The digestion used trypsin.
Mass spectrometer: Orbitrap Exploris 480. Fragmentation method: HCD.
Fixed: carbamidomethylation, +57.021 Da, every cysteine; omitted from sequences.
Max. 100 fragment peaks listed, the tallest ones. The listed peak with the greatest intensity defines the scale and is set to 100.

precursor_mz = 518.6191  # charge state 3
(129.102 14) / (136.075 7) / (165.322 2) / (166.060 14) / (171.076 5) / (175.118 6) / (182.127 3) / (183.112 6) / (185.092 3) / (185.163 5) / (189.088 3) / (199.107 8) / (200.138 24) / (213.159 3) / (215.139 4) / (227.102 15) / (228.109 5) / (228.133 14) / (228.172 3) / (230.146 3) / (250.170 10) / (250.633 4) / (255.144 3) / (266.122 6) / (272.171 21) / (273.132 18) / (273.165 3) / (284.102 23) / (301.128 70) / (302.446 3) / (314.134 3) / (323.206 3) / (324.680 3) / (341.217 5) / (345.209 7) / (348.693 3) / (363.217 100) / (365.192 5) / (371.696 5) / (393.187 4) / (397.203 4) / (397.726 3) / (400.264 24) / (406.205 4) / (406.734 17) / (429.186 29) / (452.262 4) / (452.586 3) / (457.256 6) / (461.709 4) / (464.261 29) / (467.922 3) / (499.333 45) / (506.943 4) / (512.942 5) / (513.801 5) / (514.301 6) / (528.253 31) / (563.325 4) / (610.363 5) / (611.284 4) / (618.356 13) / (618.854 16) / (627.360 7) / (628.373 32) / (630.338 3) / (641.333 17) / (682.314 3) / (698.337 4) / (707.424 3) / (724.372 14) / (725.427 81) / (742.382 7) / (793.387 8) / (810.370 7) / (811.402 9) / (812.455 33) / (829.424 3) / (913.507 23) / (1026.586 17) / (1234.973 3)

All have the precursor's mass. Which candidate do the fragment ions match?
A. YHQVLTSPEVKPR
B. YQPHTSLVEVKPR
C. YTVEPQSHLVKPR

A; YHQVLTSPEVKPR. b and y ions matched to peaks: 23 for A, 7 for B and 6 for C.

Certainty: 99%
Labelled peaks:
136.075 Imm-Y
171.076 internal TS-H2O
175.118 y1
185.092 internal SP
185.163 internal VL-CO
189.088 internal TS
199.107 internal PE-CO
200.138 internal QV-CO
213.159 internal VL
215.139 internal LT
227.102 internal PE
228.133 internal QV
250.170 y4^2
255.144 y2-NH3
266.122 internal HQ
272.171 y2
273.132 a2
301.128 b2
314.134 internal SPE
341.217 internal QVL
363.217 y6^2
365.192 internal HQV
371.696 b6^2
397.726 y7-H2O^2
400.264 y3
406.205 b7-H2O^2
406.734 y7^2
429.186 b3
457.256 y8^2
464.261 y12^3
499.333 y4
512.942 precursor-NH3^3
513.801 y9^2
514.301 y9^2 iso1
528.253 b4
563.325 y10^2
610.363 y5-H2O
618.356 y11-H2O^2
618.854 y11-NH3^2
627.360 y11^2
628.373 y5
641.333 b5
707.424 y6-H2O
724.372 b6-H2O
725.427 y6
742.382 b6
811.402 b7-H2O
812.455 y7
829.424 b7
913.507 y8
1026.586 y9